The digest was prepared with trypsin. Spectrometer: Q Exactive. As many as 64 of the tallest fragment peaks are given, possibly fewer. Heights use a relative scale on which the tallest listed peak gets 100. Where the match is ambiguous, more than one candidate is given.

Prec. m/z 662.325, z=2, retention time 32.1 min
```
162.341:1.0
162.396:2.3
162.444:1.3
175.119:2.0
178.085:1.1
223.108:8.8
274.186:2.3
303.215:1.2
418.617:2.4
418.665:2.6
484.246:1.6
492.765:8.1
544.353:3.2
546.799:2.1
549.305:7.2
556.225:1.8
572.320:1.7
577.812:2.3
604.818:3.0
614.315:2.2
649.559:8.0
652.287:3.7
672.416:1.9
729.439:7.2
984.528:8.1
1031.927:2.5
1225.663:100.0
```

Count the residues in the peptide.
Residues: 13.

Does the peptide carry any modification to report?
Yes, the peptide bears phosphorylation on S5.

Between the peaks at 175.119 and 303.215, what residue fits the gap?
Here the gap is 128.096, a match for lysine (K) with its residue mass of 128.095.

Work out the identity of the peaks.
* 175.12 = y1
* 303.22 = y2
* 484.25 = y9^2
* 492.77 = y10-H3PO4^2
* 544.35 = y5
* 549.31 = y11-H3PO4^2
* 672.42 = y6
* 729.44 = y7
* 984.53 = y10-H3PO4

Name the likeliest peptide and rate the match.
1. AGLDS[Phospho]AGQGALKR, very strong

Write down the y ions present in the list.
y1, y2, y5, y6, y7 and y9.

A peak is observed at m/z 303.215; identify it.
That peak, m/z 303.215, is y2: the last 2 residues (KR), charge 1+.

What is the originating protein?
Myoglobin (LOC113052789, A0A6P6KNM0, Carassius auratus), residues 115 to 127 (not unique: other genes encoding it, 1).

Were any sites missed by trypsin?
Yes, 1: after K12.